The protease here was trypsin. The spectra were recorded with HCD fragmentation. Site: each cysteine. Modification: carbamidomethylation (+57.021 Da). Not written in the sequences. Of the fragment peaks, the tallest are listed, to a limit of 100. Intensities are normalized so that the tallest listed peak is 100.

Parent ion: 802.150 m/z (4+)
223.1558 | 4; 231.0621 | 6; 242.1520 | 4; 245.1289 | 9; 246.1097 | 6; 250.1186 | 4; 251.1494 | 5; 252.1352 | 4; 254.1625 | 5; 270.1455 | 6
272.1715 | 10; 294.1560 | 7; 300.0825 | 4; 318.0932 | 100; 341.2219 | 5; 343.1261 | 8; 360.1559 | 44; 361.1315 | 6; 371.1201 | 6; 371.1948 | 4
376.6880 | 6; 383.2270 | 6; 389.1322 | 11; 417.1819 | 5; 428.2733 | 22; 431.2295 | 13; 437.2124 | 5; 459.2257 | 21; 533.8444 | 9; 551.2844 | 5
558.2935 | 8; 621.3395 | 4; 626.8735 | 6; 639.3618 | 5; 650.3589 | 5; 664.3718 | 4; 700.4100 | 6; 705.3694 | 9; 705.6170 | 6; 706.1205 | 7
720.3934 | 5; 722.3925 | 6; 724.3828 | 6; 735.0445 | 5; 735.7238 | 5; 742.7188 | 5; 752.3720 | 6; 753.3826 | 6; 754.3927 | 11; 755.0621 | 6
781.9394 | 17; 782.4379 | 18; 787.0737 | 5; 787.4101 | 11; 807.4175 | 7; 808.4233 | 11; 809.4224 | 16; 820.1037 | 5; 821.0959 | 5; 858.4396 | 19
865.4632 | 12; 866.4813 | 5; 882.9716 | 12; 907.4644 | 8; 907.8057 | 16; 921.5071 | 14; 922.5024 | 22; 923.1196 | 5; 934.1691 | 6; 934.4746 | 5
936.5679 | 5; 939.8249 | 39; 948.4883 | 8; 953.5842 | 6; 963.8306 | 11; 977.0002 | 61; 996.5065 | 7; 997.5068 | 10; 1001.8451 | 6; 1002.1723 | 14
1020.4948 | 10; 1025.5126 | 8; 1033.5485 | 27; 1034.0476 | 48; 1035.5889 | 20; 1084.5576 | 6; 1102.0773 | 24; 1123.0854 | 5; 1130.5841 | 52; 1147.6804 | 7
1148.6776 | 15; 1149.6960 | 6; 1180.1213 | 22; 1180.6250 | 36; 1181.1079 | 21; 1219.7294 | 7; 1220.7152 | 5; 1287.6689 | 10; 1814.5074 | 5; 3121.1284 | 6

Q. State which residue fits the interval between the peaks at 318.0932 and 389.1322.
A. The difference is 71.0390, which corresponds to alanine (A), residue mass 71.0371.

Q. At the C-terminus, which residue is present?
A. Arginine, R.

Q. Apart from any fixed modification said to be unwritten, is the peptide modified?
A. No modifications to list.

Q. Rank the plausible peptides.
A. SDDAPFDVVGHLGMSDYFGEIALLLDRPR (confident)

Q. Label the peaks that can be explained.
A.
internal HL-CO	223.1558
internal DD	231.0621
internal PF	245.1289
internal HL	251.1494
y2-H2O	254.1625
y2	272.1715
internal VGH	294.1560
b3-H2O	300.0825
b3	318.0932
internal PFD	360.1559
b4-H2O	371.1201
internal DVVG	371.1948
b4	389.1322
y3	428.2733
internal PFDV	459.2257
y9 2+	533.8444
internal PFDVV	558.2935
y11 2+	626.8735
y5-NH3	639.3618
y12 2+	700.4100
y19 3+	735.0445
y13 2+	781.9394
y13 2+ M+1	782.4379
y21 3+	787.0737
y21 3+ M+1	787.4101
y22 3+	820.1037
y23 3+	858.4396
y15 2+	882.9716
y24 3+	907.4644
y24 3+ M+1	907.8057
y8-NH3	936.5679
y25 3+	939.8249
y16 2+	948.4883
y8	953.5842
y17 2+	977.0002
y27 3+	1001.8451
y27 3+ M+1	1002.1723
y18 2+	1033.5485
y18 2+ M+1	1034.0476
y19 2+	1102.0773
y20 2+	1130.5841
y21 2+	1180.1213
y21 2+ M+1	1180.6250

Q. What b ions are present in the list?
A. b3 and b4.

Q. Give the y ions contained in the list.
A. y2, y3, y8, y9, y11, y12, y13, y15, y16, y17, y18, y19, y20, y21, y22, y23, y24, y25 and y27.

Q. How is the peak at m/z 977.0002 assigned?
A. m/z 977.0002 is y17 2+: the last 17 residues (GMSDYFGEIALLLDRPR), charge 2+.